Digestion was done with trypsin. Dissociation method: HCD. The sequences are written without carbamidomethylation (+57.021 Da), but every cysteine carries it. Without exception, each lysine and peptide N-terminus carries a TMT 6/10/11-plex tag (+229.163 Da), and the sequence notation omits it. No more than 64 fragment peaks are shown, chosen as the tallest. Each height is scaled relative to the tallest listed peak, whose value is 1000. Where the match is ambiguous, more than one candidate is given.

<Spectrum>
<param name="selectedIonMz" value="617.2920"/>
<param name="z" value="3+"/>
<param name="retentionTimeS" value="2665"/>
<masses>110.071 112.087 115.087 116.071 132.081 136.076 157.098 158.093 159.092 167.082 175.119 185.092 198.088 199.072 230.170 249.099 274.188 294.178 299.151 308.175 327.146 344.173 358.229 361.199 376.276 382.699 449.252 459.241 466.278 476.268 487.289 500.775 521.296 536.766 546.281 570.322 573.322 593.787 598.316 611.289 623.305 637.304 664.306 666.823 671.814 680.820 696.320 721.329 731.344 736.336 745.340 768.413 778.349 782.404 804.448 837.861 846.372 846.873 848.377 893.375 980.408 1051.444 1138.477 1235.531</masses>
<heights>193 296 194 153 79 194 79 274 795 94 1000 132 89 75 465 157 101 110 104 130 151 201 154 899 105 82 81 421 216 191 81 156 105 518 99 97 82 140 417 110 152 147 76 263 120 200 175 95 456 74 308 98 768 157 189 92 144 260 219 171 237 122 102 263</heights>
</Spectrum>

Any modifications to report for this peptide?
Yes. Mods: deamidation on N9.

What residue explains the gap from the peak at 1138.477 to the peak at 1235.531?
A gap of 97.054 fits proline (P), residue mass 97.053.

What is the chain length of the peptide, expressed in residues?
The peptide is 16 residues long.

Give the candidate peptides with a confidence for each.
GGDRPSASN[Deamidated]GGSSEWR
Probability correct: 99%

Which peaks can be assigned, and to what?
imm(R-NH3)	112.087
internal PS-CO	157.098
y1-NH3+	158.093
imm(W)	159.092
internal PS-H2O	167.082
y1+	175.119
internal PS	185.092
tag ion	230.170
b4++	308.175
y2-NH3+	344.173
y2+	361.199
b3+	459.241
b9++	536.766
b11++	593.787
b4-NH3+	598.316
p-H2O+++	611.289
b12++	637.304
y5+	664.306
b13-H2O++	671.814
b13++	680.820
y13++	696.320
y6+	721.329
b14-H2O++	736.336
b14++	745.340
y7+	778.349
b6-NH3+	782.404
y8+	893.375
y9+	980.408
y10+	1051.444
y11+	1138.477
y12+	1235.531

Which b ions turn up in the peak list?
b3, b4, b9, b11, b12, b13 and b14.

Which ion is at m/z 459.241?
The peak at m/z 459.241 comes from b3+, that is, the first 3 residues (GGD), charge 1+.